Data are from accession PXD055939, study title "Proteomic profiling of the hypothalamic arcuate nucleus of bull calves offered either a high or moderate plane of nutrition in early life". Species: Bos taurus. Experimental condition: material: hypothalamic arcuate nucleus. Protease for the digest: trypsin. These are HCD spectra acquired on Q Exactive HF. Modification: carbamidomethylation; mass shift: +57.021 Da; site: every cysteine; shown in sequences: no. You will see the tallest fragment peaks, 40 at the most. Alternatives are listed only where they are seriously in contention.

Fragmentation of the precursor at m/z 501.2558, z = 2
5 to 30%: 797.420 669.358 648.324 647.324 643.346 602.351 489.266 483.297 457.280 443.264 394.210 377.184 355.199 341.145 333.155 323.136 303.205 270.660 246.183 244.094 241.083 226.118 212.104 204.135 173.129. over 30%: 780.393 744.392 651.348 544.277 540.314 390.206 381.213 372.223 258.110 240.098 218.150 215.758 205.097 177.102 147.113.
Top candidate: GFQEPAPQK (prob. 0.99)
Elemental formula: C45H68N12O14 | Intensity explained: 56% | Bond coverage: 6 of 8 | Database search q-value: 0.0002 | Protein match: Microtubule associated protein 1A (MAP1A, A0A3Q1M9Z4) | Observed mass: 1000.497 Da
Annotation: 147.113 (y1) | 177.102 (a2) | 205.097 (b2) | 226.118 (internal PQ) | 240.098 (internal QE-H2O) | 258.110 (internal QE) | 270.660 (y5(2+)) | 333.155 (b3) | 355.199 (y3-NH3) | 372.223 (y3) | 390.206 (y7-H2O(2+)) | 394.210 (internal PAPQ) | 443.264 (y4) | 540.314 (y5) | 651.348 (y6-H2O) | 669.358 (y6) | 780.393 (y7-NH3) | 797.420 (y7)